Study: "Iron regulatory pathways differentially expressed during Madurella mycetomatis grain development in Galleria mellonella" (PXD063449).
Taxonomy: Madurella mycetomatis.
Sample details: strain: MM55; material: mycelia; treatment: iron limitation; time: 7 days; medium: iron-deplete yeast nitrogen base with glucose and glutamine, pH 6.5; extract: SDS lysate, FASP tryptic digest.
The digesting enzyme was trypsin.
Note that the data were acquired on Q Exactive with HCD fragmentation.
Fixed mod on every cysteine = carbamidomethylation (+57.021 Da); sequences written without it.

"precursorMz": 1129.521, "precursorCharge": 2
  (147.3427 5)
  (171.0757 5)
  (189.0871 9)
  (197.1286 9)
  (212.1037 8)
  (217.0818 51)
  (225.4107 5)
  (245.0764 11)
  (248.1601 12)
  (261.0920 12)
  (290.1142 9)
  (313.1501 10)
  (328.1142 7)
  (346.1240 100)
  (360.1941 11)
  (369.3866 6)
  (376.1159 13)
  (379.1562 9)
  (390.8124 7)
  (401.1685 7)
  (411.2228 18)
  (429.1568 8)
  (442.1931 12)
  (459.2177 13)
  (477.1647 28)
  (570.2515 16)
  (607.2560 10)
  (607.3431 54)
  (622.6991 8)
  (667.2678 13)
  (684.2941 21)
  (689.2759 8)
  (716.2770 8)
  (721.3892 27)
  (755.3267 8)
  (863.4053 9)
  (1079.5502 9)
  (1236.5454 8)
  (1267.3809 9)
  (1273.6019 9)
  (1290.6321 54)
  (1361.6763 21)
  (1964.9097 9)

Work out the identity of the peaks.
189.0871 [a2], 197.1286 [internal-PV], 212.1037 [internal-PN], 217.0818 [b2], 245.0764 [internal-DE], 248.1601 [y2], 261.0920 [internal-EM], 313.1501 [internal-PNT], 328.1142 [b3-H2O], 346.1240 [b3], 360.1941 [internal-PVY], 376.1159 [internal-DEM], 411.2228 [y3], 442.1931 [internal-PNTE], 477.1647 [b4], 570.2515 [internal-PNTEQ], 607.3431 [y5], 684.2941 [internal-PNTEQN], 721.3892 [y6], 1273.6019 [y11-NH3], 1290.6321 [y11], 1361.6763 [y12]

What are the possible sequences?
TDEMIGSYAPNTEQNPVYTK 99%

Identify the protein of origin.
Rho GDP-dissociation inhibitor (MMYC01_201583, A0A175WCD7), residues 137 to 156.

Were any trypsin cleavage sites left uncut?
No site was missed.

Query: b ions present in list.
b2, b3 and b4.

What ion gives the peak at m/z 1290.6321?
The ion y11 gives the peak at m/z 1290.6321; it corresponds to the last 11 residues (PNTEQNPVYTK), charge 1+.